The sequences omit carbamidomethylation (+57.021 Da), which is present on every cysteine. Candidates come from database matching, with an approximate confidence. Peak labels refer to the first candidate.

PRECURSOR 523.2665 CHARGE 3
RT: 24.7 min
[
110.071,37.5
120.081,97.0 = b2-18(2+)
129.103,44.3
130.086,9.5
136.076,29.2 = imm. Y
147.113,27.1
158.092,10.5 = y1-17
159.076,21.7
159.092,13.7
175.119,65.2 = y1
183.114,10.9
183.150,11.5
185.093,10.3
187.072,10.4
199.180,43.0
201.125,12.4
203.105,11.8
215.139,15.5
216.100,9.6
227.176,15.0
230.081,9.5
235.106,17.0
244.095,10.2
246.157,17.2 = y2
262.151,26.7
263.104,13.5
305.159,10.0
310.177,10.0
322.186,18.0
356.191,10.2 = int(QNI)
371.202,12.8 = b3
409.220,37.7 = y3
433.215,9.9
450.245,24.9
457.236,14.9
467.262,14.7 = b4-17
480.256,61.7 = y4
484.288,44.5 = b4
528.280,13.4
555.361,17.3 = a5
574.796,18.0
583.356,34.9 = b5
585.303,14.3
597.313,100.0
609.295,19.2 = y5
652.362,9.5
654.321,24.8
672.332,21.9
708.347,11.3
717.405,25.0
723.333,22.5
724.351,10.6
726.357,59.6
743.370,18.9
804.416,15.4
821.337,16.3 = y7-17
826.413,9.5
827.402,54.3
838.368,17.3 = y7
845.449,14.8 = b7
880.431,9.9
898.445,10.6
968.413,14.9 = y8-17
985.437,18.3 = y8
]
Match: KQNIVFDNEAYAR, 99%
PTMs: none | Molecular formula: C69H106N20O22 | Intensity explained: 38% | Bonds covered: 10 of 12 | Organism: Bos taurus | Measured neutral mass: 1566.778 Da | Stretches of unproven order: K1-N3

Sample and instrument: Taxon: Bos taurus. Sample conditions: strain: Holstein; material: rumen epithelium. Peptides were generated by digestion with trypsin. Instrument used: Q Exactive HF. Fragmentation used: HCD.